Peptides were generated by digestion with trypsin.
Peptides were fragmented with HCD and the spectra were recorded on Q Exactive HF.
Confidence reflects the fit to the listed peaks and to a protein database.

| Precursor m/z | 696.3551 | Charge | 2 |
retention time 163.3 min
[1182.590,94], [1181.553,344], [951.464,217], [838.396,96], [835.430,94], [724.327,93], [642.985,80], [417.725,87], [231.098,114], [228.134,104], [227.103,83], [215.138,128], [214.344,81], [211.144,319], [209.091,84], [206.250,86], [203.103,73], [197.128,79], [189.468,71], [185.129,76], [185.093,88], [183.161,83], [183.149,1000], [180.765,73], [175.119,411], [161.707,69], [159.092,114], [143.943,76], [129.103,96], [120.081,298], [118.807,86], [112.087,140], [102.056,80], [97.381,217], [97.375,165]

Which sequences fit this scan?
PLTELNFWSER
Reliability: secure, 99%

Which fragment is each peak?
175.119  y_1
724.327  y_5
838.396  y_6
951.464  y_7
1181.553  y_9
211.144  b_2
183.149  a_2
197.128  internal LT-H2O
203.103  internal TE-CO
215.138  internal LT
228.134  internal LN
231.098  internal TE
102.056  immonium E
112.087  immonium R-NH3
120.081  immonium F
159.092  immonium W

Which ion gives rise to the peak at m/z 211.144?
m/z 211.144 is identified as b_2, representing the first 2 residues (PL), charge 1+.